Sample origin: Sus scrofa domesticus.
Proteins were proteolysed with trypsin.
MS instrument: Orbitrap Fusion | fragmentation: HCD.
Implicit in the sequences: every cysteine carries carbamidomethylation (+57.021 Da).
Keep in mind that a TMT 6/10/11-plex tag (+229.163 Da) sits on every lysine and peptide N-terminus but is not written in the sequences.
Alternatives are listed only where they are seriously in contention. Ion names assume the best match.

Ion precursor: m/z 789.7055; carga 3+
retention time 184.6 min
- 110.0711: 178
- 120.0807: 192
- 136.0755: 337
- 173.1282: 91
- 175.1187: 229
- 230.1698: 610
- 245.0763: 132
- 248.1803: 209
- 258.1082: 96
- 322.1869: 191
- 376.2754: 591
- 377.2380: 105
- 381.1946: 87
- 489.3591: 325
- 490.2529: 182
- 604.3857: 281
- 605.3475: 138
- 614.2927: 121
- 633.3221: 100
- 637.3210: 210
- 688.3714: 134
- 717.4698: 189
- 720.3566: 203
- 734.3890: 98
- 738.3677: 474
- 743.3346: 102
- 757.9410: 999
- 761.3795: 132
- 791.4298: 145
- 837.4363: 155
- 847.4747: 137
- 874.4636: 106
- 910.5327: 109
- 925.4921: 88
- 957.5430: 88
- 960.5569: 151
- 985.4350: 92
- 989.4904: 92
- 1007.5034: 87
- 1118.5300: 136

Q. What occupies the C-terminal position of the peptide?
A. Arginine (R).

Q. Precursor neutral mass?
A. 2366.095 Da, calculated as (m/z − 1.00728) × 3.

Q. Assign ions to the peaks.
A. 120.0807 (imm F) | 136.0755 (imm Y) | 175.1187 (y1) | 230.1698 (tag ion) | 322.1869 (y2) | 490.2529 (b2) | 614.2927 (y4) | 637.3210 (b3) | 720.3566 (b4-H2O) | 738.3677 (b4) | 743.3346 (y5) | 837.4363 (b5) | 985.4350 (y7) | 1007.5034 (b7-H2O)

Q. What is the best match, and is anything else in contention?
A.
* MEFTVTSLDENQEYEFR (prob. 99%)
Likely interfering peptide: M(+15.99)QQQLDEYQELLDIK, 3+, precursor 790.09. Ions: 376.2754 (y1) | 489.3591 (y2) | 604.3857 (y3) | 633.3221 (b3) | 717.4698 (y4) | 761.3795 (b4) | 874.4636 (b5) | 989.4904 (b6) | 1118.5300 (b7)